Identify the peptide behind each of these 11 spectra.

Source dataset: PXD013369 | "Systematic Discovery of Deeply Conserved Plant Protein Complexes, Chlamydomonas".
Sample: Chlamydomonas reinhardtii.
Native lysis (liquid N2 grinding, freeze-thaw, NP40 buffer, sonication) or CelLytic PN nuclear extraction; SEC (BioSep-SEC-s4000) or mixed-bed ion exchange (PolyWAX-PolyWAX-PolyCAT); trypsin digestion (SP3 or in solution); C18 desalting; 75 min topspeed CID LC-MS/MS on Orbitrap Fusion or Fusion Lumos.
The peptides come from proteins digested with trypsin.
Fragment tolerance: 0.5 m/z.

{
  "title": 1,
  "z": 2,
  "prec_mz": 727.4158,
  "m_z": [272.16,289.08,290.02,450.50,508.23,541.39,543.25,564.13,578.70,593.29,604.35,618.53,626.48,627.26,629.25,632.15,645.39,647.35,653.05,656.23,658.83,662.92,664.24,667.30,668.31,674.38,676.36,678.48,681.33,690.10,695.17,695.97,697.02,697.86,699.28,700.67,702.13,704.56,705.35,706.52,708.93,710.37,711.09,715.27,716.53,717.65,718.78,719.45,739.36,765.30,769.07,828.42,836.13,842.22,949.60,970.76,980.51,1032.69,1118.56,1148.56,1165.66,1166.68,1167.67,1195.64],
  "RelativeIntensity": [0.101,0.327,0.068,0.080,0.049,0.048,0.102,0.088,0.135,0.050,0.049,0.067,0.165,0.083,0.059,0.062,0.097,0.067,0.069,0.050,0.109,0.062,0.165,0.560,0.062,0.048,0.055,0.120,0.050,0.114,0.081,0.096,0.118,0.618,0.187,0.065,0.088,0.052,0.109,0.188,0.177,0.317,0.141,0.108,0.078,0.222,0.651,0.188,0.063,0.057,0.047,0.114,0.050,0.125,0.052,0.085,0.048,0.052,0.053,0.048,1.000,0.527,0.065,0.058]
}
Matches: {"IKNNRIPLTDNR": "90%"}
Modifications: none | Explained intensity: 37% | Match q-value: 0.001 | Organism: Chlamydomonas reinhardtii | Measured neutral mass: 1452.817 Da
Peaks accounted for:
1165.66,b10
718.78,precursor-H2O++
1166.68,b10 13C
289.08,y2
626.48,b5
828.42,y7
715.27,y6
272.16,y2-NH3
618.53,y5
739.36,b6
1195.64,y10-NH3
949.60,b8
1032.69,b9-H2O
1148.56,b10-NH3

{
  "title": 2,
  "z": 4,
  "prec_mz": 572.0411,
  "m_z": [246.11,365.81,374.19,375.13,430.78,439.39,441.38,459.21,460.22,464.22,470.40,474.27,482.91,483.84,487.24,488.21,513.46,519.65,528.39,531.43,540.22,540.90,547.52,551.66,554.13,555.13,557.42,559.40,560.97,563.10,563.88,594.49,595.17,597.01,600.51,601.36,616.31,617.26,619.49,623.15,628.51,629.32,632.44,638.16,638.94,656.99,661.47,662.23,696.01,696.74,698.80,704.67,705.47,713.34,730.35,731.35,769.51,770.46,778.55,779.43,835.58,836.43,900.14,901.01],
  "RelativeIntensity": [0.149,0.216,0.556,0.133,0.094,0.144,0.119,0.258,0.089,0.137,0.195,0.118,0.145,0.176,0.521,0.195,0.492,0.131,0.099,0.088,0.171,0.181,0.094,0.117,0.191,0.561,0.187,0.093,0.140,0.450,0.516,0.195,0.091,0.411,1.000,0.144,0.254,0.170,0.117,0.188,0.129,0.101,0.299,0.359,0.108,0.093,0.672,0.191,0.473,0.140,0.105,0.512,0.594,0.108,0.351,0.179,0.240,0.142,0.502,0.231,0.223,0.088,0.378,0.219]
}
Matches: {"HVTGRPGSWTIESFNELQAR": "99%"}
Modifications: none | Explained intensity: 51% | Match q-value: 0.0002 | Organism: Chlamydomonas reinhardtii | Measured neutral mass: 2284.135 Da
Peaks accounted for:
600.51,b16+++
661.47,b12++
374.19,y3
487.24,y4
704.67,b19+++ or b13++
778.55,b14++
696.01,b13-H2O++
597.01,b11++
900.14,b16++
638.16,b17+++
730.35,y6
616.31,y5
769.51,b14-H2O++
835.58,b15++
365.81,y6++
488.21,y4 13C
731.35,y6 13C
540.22,b10++
246.11,y2
482.91,y8++
439.39,y7++
375.13,y3 13C
713.34,y6-NH3
531.43,b10-H2O++

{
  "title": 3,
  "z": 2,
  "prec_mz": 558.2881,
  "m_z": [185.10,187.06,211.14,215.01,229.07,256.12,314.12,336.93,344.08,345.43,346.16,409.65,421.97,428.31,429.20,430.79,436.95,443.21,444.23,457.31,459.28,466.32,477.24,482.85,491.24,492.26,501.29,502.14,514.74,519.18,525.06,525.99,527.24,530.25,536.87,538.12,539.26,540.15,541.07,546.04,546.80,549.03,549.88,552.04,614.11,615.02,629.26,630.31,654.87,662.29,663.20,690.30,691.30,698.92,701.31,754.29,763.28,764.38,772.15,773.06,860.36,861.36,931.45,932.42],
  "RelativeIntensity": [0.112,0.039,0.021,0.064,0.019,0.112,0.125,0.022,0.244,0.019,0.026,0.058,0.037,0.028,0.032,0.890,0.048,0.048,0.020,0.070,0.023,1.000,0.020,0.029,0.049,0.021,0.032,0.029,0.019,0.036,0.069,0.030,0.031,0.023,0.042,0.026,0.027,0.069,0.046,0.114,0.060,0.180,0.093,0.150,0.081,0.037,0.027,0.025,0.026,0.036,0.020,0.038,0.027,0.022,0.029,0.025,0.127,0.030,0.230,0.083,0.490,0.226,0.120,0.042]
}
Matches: {"LAAPTGNDGATK": "99%"}
Modifications: none | Explained intensity: 58% | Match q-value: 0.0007 | Organism: Chlamydomonas reinhardtii | Measured neutral mass: 1114.562 Da
Peaks accounted for:
466.32,y10++
430.79,y9++
860.36,y9
861.36,y9 13C
549.03,precursor-H2O++
763.28,y8
931.45,y10
185.10,b2
256.12,b3
491.24,y5
932.42,y10 13C
662.29,y7
764.38,y8 13C
492.26,y5 13C
663.20,y7 13C

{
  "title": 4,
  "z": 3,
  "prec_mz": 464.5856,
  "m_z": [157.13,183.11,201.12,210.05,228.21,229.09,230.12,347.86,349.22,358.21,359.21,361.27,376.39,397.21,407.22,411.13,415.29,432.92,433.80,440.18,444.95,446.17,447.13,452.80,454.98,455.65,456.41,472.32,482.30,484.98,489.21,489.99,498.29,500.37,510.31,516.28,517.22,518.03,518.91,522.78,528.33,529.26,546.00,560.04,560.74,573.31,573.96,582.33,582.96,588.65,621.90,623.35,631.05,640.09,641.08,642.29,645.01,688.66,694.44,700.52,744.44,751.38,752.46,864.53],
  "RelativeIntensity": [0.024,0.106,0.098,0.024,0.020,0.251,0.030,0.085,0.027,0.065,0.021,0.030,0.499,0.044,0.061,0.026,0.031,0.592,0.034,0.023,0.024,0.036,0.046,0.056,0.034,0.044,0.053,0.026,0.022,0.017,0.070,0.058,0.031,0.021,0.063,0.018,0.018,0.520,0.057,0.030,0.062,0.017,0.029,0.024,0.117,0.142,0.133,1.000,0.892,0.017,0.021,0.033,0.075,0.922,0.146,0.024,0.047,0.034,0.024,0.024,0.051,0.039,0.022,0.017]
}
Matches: {"LDEGLLGPVHWR": "99%"}
Modifications: none | Explained intensity: 63% | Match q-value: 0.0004 | Organism: Chlamydomonas reinhardtii | Measured neutral mass: 1390.735 Da
Peaks accounted for:
582.33,y10++
640.09,y11++
432.92,y7++
518.03,y9++
376.39,y6++
229.09,b2
573.31,y10-H2O++
201.12,a2
347.86,y5++
358.21,b3
510.31,b5-H2O
528.33,b5
397.21,b4-H2O
751.38,y6
415.29,b4
498.29,y3
361.27,y2
694.44,y5
157.13,y1-H2O
752.46,y6 13C
359.21,b3 13C
529.26,b5 13C
864.53,y7

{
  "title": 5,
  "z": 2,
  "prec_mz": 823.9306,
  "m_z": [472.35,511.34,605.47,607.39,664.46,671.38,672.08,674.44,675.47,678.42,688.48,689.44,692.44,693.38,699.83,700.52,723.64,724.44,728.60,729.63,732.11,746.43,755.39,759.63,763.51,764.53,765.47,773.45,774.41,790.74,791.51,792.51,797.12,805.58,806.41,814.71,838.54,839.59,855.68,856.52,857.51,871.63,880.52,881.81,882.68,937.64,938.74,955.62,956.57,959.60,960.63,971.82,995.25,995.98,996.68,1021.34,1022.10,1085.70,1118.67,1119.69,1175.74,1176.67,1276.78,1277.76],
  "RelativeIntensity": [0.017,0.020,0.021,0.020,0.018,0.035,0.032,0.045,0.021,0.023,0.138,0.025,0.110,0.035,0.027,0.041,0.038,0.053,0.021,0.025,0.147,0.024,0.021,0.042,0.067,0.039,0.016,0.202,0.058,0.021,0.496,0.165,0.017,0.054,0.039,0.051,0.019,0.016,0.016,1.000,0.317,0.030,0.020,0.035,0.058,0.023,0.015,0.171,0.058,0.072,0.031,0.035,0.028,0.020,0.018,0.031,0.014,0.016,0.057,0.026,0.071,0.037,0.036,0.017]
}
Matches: {"AIWTGYVPAPTNQTK": "99%"}
Modifications: none | Explained intensity: 79% | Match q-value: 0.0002 | Organism: Chlamydomonas reinhardtii | Measured neutral mass: 1645.847 Da
Peaks accounted for:
856.52,y8
791.51,b7
857.51,y8 13C
773.45,b7-H2O
955.62,y9
792.51,b7 13C
732.11,y13++
688.48,y6
692.44,b6
959.60,b9
1175.74,y11
763.51,a7
956.57,y9 13C
774.41,b7-H2O 13C
1118.67,y10
674.44,b6-H2O
759.63,y7
1176.67,y11 13C
1276.78,y12
693.38,b6 13C
671.38,y6-NH3
960.63,b9 13C
1119.69,y10 13C
689.44,y6 13C
937.64,y9-H2O
675.47,b6-H2O 13C
511.34,b5-H2O
838.54,y8-H2O
1277.76,y12 13C
938.74,y9-H2O 13C

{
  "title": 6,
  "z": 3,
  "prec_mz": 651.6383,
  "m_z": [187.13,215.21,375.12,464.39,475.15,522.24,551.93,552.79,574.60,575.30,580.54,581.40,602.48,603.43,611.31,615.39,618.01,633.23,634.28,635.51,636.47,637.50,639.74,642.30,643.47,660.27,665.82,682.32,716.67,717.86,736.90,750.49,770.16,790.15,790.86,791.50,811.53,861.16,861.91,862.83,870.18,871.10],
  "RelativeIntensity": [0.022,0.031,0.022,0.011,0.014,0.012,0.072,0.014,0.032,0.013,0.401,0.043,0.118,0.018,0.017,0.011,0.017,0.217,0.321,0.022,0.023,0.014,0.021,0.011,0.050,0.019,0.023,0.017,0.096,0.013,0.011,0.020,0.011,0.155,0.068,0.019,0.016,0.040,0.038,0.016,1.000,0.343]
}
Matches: {"TIC[+57.0215]FLDTPGHEAFSAMR": "99%"}
Modifications: carbamidomethylation on C3 | Explained intensity: 58% | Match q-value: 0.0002 | Organism: Chlamydomonas reinhardtii | Measured neutral mass: 1951.893 Da
Peaks accounted for:
870.18,y15++
580.54,y15+++
790.15,y14++
602.48,y11++
716.67,y13++
551.93,y10++
861.16,y15-H2O++
215.21,b2
636.47,b11++
187.13,a2
375.12,b3
750.49,b6

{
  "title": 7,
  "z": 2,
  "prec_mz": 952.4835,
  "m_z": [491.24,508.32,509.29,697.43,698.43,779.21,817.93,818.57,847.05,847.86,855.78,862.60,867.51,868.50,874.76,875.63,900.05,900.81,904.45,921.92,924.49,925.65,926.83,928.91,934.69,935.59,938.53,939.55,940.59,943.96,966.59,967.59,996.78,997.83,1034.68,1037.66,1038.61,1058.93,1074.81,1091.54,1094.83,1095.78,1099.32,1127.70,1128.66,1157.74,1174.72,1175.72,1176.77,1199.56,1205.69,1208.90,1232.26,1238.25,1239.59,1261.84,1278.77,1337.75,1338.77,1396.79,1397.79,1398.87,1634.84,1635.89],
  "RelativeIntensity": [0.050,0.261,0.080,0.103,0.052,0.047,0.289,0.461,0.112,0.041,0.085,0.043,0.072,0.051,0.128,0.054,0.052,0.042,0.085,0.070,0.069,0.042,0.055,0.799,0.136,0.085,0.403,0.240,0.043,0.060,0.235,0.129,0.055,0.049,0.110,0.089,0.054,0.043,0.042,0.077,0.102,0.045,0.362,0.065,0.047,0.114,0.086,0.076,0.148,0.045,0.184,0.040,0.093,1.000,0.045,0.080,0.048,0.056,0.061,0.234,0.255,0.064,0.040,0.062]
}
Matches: {"GVLPAEYHVPAFDPTYK": "90%"}
Modifications: none | Explained intensity: 35% | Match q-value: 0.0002 | Organism: Chlamydomonas reinhardtii | Measured neutral mass: 1902.952 Da
Peaks accounted for:
938.53,y8
817.93,y14++
508.32,y4
1397.79,b13 13C
939.55,y8 13C
966.59,b9
1396.79,b13
967.59,b9 13C
874.76,y15++
1157.74,y10-NH3
1037.66,y9
1174.72,y10
509.29,y4 13C
1175.72,y10 13C
867.51,b8
1337.75,y11
1038.61,y9 13C
868.50,b8 13C
491.24,y4-NH3
1634.84,y14

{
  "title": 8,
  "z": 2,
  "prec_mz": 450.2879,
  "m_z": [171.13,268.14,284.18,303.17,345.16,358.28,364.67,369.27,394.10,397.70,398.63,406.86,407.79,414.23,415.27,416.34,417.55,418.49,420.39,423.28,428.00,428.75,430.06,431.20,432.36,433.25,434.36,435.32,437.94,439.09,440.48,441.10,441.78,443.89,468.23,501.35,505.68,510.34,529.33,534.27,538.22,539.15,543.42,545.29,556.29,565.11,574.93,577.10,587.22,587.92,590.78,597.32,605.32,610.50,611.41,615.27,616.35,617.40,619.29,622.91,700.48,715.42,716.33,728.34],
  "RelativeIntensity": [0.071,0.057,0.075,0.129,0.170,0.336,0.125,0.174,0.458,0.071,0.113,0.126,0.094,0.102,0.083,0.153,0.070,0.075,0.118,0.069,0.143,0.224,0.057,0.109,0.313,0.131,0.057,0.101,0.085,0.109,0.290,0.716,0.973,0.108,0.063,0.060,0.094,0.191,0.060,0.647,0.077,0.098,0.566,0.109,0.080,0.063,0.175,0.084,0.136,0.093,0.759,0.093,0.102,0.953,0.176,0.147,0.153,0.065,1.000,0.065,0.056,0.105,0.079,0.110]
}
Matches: {"LAVALEKR": "99%"}
Modifications: none | Explained intensity: 22% | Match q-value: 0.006 | Organism: Chlamydomonas reinhardtii | Measured neutral mass: 898.561 Da
Peaks accounted for:
441.10,precursor-H2O++
394.10,y7++
358.28,y6++
432.36,y3
616.35,y5
303.17,y2
545.29,y4
715.42,y6
414.23,y3-H2O
597.32,b6
284.18,b3
617.40,y5 13C
468.23,b5

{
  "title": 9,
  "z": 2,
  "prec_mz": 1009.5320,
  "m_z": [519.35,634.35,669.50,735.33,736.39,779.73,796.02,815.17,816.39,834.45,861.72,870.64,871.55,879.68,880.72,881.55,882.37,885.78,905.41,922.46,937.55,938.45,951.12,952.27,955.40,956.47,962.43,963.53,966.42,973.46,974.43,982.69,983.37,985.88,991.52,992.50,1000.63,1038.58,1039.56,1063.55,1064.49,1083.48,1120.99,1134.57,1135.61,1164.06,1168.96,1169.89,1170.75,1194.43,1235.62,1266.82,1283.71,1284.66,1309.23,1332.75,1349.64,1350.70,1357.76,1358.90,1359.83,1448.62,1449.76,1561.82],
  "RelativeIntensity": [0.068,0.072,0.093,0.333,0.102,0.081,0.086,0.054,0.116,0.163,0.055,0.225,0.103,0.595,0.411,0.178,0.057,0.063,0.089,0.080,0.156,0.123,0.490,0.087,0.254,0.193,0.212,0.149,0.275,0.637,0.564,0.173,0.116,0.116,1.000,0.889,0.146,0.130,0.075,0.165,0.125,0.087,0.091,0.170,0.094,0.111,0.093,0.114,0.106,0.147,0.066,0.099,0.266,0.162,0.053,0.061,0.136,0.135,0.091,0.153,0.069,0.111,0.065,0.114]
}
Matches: {"FLPVIVNTATGAVTDNNSGK": "99%"}
Modifications: none | Explained intensity: 35% | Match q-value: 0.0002 | Organism: Chlamydomonas reinhardtii | Measured neutral mass: 2017.049 Da
Peaks accounted for:
879.68,y18++
735.33,y7
1283.71,b13
962.43,y10
1134.57,y12
1063.55,y11
834.45,y8
1284.66,b13 13C
937.55,b9-H2O
963.53,y10 13C
1000.63,precursor-H2O++
1349.64,y14
1350.70,y14 13C
1038.58,b10-H2O
1064.49,y11 13C
816.39,y8-H2O
1561.82,y16
1448.62,y15
736.39,y7 13C
1135.61,y12 13C
669.50,b6
905.41,y9
634.35,y6
519.35,y5
1235.62,y13
1449.76,y15 13C
1332.75,y14-NH3

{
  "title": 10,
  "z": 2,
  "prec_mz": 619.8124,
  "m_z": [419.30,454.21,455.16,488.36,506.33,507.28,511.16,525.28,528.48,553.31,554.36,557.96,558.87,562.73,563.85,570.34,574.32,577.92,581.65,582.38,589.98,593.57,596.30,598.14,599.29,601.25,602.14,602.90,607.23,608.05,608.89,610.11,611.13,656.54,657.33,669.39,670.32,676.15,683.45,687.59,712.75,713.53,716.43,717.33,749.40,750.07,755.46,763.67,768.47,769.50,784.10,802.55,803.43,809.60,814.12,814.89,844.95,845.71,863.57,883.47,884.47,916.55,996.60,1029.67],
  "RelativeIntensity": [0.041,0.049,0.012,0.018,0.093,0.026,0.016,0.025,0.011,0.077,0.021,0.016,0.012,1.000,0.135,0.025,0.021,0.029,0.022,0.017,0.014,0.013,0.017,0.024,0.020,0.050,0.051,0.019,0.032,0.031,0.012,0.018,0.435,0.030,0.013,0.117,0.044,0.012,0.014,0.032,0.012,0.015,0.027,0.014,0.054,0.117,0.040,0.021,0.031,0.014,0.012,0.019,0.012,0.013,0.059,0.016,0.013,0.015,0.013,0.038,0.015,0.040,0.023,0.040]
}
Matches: {"QNLDVYSPFR": "99%"}
Modifications: none | Explained intensity: 33% | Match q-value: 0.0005 | Organism: Chlamydomonas reinhardtii | Measured neutral mass: 1237.610 Da
Peaks accounted for:
611.13,precursor-H2O++
669.39,y5
506.33,y4
553.31,b5-NH3
454.21,b4-NH3
670.32,y5 13C
419.30,y3
883.47,y7
768.47,y6
716.43,b6-NH3
507.28,y4 13C
570.34,b5
996.60,y8
554.36,b5-NH3 13C
884.47,y7 13C
717.33,b6-NH3 13C
769.50,y6 13C
455.16,b4-NH3 13C

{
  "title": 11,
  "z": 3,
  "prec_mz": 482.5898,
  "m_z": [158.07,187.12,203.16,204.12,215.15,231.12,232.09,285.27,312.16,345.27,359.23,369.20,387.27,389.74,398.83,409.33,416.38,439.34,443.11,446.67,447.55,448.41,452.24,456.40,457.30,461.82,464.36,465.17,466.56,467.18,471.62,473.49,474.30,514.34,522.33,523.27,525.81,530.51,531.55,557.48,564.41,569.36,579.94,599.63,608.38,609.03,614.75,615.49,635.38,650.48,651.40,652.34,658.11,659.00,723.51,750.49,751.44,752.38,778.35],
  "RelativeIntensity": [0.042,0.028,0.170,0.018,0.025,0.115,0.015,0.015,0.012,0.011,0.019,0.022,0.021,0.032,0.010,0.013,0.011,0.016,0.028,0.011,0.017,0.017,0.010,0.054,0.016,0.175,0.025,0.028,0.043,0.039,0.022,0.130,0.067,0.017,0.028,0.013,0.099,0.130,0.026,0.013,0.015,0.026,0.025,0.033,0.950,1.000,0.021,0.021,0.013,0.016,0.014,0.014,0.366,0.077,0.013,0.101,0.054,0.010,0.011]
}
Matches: {"MVGVVEYVLSGHR": "99%"}
Modifications: none | Explained intensity: 44% | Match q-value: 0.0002 | Organism: Chlamydomonas reinhardtii | Measured neutral mass: 1444.748 Da
Peaks accounted for:
608.38,y11++
658.11,y12++
203.16,a2
530.51,y9++ or b10-H2O++
231.12,b2
456.40,y4
389.74,b7++
569.36,y5
579.94,y10++
387.27,b4
615.49,b6
457.30,y4 13C